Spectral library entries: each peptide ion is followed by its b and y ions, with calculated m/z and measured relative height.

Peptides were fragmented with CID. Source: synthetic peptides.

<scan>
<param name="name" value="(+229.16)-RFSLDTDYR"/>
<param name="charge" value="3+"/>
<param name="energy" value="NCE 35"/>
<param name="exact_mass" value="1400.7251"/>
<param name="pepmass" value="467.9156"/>
<masses>338.182 424.745 453.209 533.340 554.257 614.314</masses>
<heights>60 14 1 100 3 2</heights>
<assignment>"y2" "b5++" "y3" "b2" "y4" "b8++"</assignment>
</scan>

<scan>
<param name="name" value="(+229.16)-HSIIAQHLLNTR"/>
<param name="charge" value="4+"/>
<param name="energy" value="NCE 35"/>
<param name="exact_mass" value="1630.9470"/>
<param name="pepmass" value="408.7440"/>
<masses>184.118 227.634 276.167 284.176 308.692 318.182 339.533 340.718 355.877 367.229 376.237 377.222 390.210 393.572 422.582 440.266 441.251 452.936 454.261 476.770 486.619 503.294 508.796 533.312 565.338 567.345 589.854 616.378 633.370 753.437 879.525</masses>
<heights>2 5 1 7 6 2 28 6 5 17 5 33 14 2 1 7 5 2 10 28 2 45 28 100 2 7 5 11 3 4 2</heights>
<assignment>"b1++" "b2++" "y2" "b3++" "y5++" "y8+++" "b7+++" "b4++" "y9+++" "b1" "b5++" "y6++" "y3" "y10+++" "y11+++" "b6++" "y7++" "b10+++" "b2" "y8++" "b11+++" "y4" "b7++" "y9++" "b8++" "b3" "y10++" "y5" "y11++" "y6" "b6"</assignment>
</scan>

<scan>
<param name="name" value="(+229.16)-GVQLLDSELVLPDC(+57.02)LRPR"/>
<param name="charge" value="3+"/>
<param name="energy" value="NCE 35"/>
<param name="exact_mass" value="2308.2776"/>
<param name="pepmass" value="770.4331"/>
<masses>271.182 272.172 287.192 351.197 386.260 408.711 428.273 457.237 513.779 514.319 541.357 563.313 619.856 627.403 684.377 701.388 727.893 740.487 785.406 816.414 841.948 855.514 898.490 913.467 942.546 962.520 1012.054 1019.564 1026.551 1068.090 1071.588 1125.620 1184.672 1238.704 1283.741 1367.746 1396.825 1454.778 1608.905</masses>
<heights>1 16 3 77 7 2 9 15 10 30 9 9 31 41 15 13 100 53 6 5 7 71 13 48 6 8 8 33 11 7 40 5 23 3 17 2 15 2 20</heights>
<assignment>"y4++" "y2" "b1" "y5++" "b2" "y6++" "y3" "y7++" "y8++" "b3" "y4" "y9++" "y10++" "b4" "y11++" "y5" "y12++" "b5" "y13++" "y6" "y14++" "b6" "y15++" "y7" "b7" "y16++" "y17++" "b16++" "y8" "b17++" "b8" "y9" "b9" "y10" "b10" "y11" "b11" "y12" "b13"</assignment>
</scan>

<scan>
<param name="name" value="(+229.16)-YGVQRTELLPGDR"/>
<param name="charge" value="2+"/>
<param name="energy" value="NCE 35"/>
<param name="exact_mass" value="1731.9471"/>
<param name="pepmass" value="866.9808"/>
<masses>393.234 444.220 450.255 532.290 549.323 557.304 588.832 645.374 670.388 677.382 722.411 779.925 799.431 833.483 900.479 934.531 1063.573 1176.657 1289.741 1386.794 1443.816 1558.843</masses>
<heights>3 14 4 4 4 3 5 16 23 4 3 100 3 5 6 2 22 7 26 1 2 57</heights>
<assignment>"b1" "y4" "b2" "b7++" "b3" "y5" "b8++" "b9++" "y6" "b4" "b11++" "b12++" "y7" "b5" "y8" "b6" "b7" "b8" "b9" "b10" "b11" "b12"</assignment>
</scan>

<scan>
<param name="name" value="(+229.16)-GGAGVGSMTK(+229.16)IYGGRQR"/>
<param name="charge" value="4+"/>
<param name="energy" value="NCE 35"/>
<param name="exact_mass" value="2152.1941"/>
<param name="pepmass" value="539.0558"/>
<masses>175.119 230.143 287.192 344.213 368.696 415.250 425.238 459.279 472.272 480.277 509.287 528.294 561.317 571.340 573.322 580.324 603.867 617.682 623.010 628.362 652.873 654.391 660.368 709.416 715.394 719.911 736.385 763.427 791.938 847.969 849.469 869.983</masses>
<heights>5 10 2 2 5 10 2 2 36 5 10 26 5 14 12 7 10 12 7 17 17 29 100 14 17 17 10 10 29 2 5 5</heights>
<assignment>"y1" "y3++" "b1" "b2" "y6++" "b3" "y7++" "y3" "b4" "y10+++" "y11+++" "y12+++" "y13+++" "b5" "y5" "y14+++" "y8++" "b15+++" "y16+++" "b6" "b10++" "y9++" "b16+++" "b11++" "b7" "y10++" "y6" "y11++" "y12++" "b14++" "y7" "y14++"</assignment>
</scan>

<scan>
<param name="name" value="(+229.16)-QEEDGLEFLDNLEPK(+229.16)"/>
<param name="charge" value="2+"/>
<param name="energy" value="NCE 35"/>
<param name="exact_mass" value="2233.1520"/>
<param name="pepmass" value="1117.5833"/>
<masses>358.229 376.276 473.328 487.271 602.371 602.842 616.314 715.455 731.341 788.362 829.498 874.451 901.446 944.525 1030.489 1057.609 1177.557 1204.677 1290.641 1333.720 1405.668 1446.804 1503.826 1519.711 1618.853 1632.795 1747.895 1761.838 1858.891 1876.938</masses>
<heights>5 7 100 8 10 1 10 7 90 8 60 2 17 15 35 12 19 18 16 9 71 2 49 8 5 15 4 60 2 4</heights>
<assignment>"b1" "y1" "y2" "b2" "y3" "y8++" "b3" "y4" "b4" "b5" "y5" "y13++" "b6" "y6" "b7" "y7" "b8" "y8" "b9" "y9" "b10" "y10" "y11" "b11" "y12" "b12" "y13" "b13" "b14" "y14"</assignment>
</scan>

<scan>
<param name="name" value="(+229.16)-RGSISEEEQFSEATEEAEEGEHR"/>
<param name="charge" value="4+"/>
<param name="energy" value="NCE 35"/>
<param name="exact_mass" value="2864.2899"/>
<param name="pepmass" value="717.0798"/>
<masses>249.625 312.178 314.146 365.724 386.271 396.171 414.186 430.245 441.220 443.293 462.864 478.707 491.874 494.767 498.242 530.325 540.897 543.228 559.288 583.583 593.752 623.317 626.598 627.284 629.271 643.409 693.792 696.852 730.441 737.308 740.367 741.637 756.327 779.331 804.889 810.842 827.364 840.407 859.484 874.872 890.931 897.733 939.393 955.452 956.407 988.526 1003.914 1019.974 1055.492 1068.435 1085.449 1111.951 1117.569 1120.014 1168.494 1184.535 1186.497 1213.046 1240.520 1245.627 1257.534 1277.567</masses>
<heights>2 17 2 2 1 2 7 7 9 2 1 3 3 14 39 9 3 5 26 2 11 53 6 71 14 9 4 100 3 10 32 9 40 2 57 10 50 40 5 5 33 24 12 62 41 5 3 54 28 4 18 1 3 20 1 11 9 3 1 2 3 15</heights>
<assignment>"y4++" "y2" "y5++" "b5++" "b1" "y10+++" "y7++" "b6++" "y3" "b2" "y12+++" "y8++" "y13+++" "b7++" "y4" "b3" "y14+++" "y9++" "b8++" "y15+++" "y10++" "b9++" "y16+++" "y5" "y11++" "b4" "y12++" "b10++" "b5" "y13++" "b11++" "y19+++" "y6" "y20+++" "b12++" "y14++" "y7" "b13++" "b6" "y15++" "b14++" "b22+++" "y16++" "b15++" "y8" "b7" "y17++" "b16++" "b17++" "y18++" "y9" "y19++" "b8" "b18++" "y20++" "b19++" "y10" "b20++" "y22++" "b9" "y11" "b21++"</assignment>
</scan>

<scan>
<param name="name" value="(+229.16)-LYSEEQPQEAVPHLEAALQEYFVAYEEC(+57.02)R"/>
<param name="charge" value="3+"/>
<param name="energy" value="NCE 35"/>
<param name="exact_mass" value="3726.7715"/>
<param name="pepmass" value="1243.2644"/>
<masses>464.192 506.318 593.350 722.392 756.298 803.864 827.335 851.435 869.436 926.404 979.493 990.499 995.964 1026.018 1061.536 1064.494 1073.472 1076.546 1113.020 1118.078 1162.554 1182.108 1198.073 1204.605 1236.535 1246.629 1262.594 1328.161 1333.647 1365.578 1375.150 1401.695 1404.684 1439.179 1451.229 1486.748 1493.637 1503.753 1568.222 1600.806 1606.721 1611.738 1632.801 1677.758 1697.322 1737.865 1748.795 1850.949 1877.837 1990.922</masses>
<heights>3 6 11 13 13 1 30 23 17 25 89 31 3 28 32 8 19 5 100 29 5 11 8 9 12 5 1 10 14 20 14 17 26 4 28 12 22 94 12 3 21 2 7 16 5 1 13 1 12 8</heights>
<assignment>"y3" "b2" "b3" "b4" "y5" "y12++" "y6" "b5" "b13++" "y7" "b6" "b15++" "y16++" "b16++" "b17++" "y17++" "y8" "b7" "y18++" "b18++" "y19++" "b19++" "y20++" "b8" "y9" "b20++" "y21++" "b21++" "b9" "y10" "y23++" "b22++" "b10" "y24++" "b23++" "b24++" "y11" "b11" "y26++" "b12" "y12" "y27++" "b26++" "y13" "b27++" "b13" "y14" "b14" "y15" "y16"</assignment>
</scan>

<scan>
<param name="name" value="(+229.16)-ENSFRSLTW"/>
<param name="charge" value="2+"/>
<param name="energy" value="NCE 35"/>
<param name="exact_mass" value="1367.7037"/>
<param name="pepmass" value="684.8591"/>
<masses>205.097 306.145 331.685 359.213 419.229 432.232 448.735 473.256 475.748 506.261 532.290 560.288 582.814 662.362 707.356 809.430 863.457 896.462 950.489 1010.505 1063.573 1164.621</masses>
<heights>5 18 2 25 2 47 1 10 22 3 38 57 100 48 17 10 6 14 5 30 10 4</heights>
<assignment>"y1" "y2" "y5++" "b1" "y3" "b5++" "y7++" "b2" "b6++" "y4" "b7++" "b3" "b8++" "y5" "b4" "y6" "b5" "y7" "b6" "y8" "b7" "b8"</assignment>
</scan>

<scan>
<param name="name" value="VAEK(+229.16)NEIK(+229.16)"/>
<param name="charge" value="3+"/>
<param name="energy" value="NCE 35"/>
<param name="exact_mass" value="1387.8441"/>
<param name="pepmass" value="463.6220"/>
<masses>171.113 245.184 300.155 329.210 366.726 376.276 386.232 450.753 489.360 507.295 545.355 609.877 618.402 645.395 657.413 732.445 771.456</masses>
<heights>7 3 5 11 4 86 18 62 100 41 24 24 11 2 10 9 2</heights>
<assignment>"b2" "y2++" "b3" "b4++" "y4++" "y1" "b5++" "b6++" "y2" "b7++" "y5++" "y6++" "y3" "y7++" "b4" "y4" "b5"</assignment>
</scan>

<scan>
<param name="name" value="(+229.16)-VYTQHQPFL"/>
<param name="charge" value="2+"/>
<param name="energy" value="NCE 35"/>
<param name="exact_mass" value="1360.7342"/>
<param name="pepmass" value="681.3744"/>
<masses>279.170 329.239 376.223 429.737 492.302 493.766 504.282 542.293 593.350 615.827 641.341 721.408 858.467 986.526 1033.510</masses>
<heights>8 2 37 10 2 89 4 5 4 27 4 16 25 100 1</heights>
<assignment>"y2" "b1" "y3" "b5++" "b2" "b6++" "y4" "b7++" "b3" "b8++" "y5" "b4" "b5" "b6" "y8"</assignment>
</scan>

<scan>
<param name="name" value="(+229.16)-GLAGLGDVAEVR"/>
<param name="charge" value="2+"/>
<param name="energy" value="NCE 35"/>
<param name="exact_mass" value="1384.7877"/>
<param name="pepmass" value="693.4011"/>
<masses>274.187 287.192 400.276 403.230 471.313 474.267 528.334 573.336 641.418 698.440 745.384 813.467 858.468 912.535 915.489 983.572 986.527 1099.611 1112.615 1211.683</masses>
<heights>36 9 14 1 13 3 9 92 14 3 10 100 3 11 15 10 16 4 53 9</heights>
<assignment>"y2" "b1" "b2" "y3" "b3" "y4" "b4" "y5" "b5" "b6" "y7" "b7" "y8" "b8" "y9" "b9" "y10" "y11" "b10" "b11"</assignment>
</scan>